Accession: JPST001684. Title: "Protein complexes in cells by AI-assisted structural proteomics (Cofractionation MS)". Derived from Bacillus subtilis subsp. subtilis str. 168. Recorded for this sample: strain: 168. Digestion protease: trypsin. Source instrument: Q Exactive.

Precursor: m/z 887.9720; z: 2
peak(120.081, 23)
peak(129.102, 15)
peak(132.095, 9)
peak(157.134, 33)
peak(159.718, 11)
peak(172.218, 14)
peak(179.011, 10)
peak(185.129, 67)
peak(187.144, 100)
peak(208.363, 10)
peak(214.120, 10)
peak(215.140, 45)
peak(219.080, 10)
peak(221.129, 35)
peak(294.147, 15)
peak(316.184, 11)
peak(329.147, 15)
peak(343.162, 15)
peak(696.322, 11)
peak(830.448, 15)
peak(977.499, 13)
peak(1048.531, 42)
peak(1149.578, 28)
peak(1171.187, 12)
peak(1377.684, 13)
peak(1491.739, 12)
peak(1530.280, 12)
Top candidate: LAVNDLTAFNQLADAAK 90%
Modifications: none; Theoretical neutral mass: 1773.9261 Da; Intensity explained: 69%; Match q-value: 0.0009; Protein's organism: Bacillus subtilis; Measured neutral mass: 1773.929 Da; Specificity: one end was not made by the enzyme
Ions assigned:
ion	m/z
y8	830.448
y9	977.499
y10	1048.531
y11	1149.578
y13	1377.684
y14	1491.739
b2	185.129
y1-H2O	129.102
a2	157.134
internal-LT-CO	187.144
internal-LT	215.140
internal-NDL	343.162
immonium F	120.081